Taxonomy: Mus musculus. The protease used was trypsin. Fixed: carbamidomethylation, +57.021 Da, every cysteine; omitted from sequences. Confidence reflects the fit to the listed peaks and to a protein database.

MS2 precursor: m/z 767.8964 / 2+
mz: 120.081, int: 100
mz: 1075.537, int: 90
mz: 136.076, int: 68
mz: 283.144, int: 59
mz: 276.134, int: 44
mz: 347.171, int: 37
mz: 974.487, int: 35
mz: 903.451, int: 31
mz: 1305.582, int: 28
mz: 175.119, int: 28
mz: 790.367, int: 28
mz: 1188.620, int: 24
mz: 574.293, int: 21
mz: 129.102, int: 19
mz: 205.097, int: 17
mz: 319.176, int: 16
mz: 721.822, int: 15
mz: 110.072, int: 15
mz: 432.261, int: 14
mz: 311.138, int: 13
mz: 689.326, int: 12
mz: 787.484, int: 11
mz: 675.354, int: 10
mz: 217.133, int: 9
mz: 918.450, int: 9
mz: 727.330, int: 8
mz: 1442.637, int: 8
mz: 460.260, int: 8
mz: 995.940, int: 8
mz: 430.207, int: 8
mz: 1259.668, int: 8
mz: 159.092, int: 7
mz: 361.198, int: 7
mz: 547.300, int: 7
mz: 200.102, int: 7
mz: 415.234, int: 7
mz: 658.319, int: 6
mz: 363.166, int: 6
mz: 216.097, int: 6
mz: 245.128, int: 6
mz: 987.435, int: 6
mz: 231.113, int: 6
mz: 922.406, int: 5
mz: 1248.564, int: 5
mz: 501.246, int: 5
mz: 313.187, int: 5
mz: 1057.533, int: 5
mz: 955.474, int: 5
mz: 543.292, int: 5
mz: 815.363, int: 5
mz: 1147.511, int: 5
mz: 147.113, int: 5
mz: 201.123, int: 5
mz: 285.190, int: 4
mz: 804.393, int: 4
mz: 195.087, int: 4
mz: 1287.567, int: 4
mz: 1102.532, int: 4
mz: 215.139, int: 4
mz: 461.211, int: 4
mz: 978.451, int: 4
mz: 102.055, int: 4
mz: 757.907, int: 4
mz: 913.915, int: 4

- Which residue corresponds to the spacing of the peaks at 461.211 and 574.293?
  They sit 113.082 apart, and that matches leucine or isoleucine (L/I) (residue mass 113.084).

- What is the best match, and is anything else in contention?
  FGAAITALTDINGDR
Assignment confidence: 99%

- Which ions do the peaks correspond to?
  y1 = 175.119; y4 = 461.211; y5 = 574.293; y6 = 689.326; y7 = 790.367; y8 = 903.451; y9 = 974.487; y10 = 1075.537; y12 = 1259.668; b2 = 205.097; b3 = 276.134; b4 = 347.171; b12 = 1188.620; y10-H2O = 1057.533; b6-H2O = 543.292; a4 = 319.176; int. GAA = 200.102; int. IT = 215.139; int. GAAI = 313.187; immonium F = 120.081
Further peaks fit a co-eluting peptide: FYFTNWHGTNDNEQSVWR, 3+, precursor 767.67. Ions: b2 = 311.138; y2 = 361.198; y4 = 547.300; y5 = 675.354; y6 = 804.393; y9 = 1147.511; y10 = 1248.564; y11 = 1305.582; y12 = 1442.637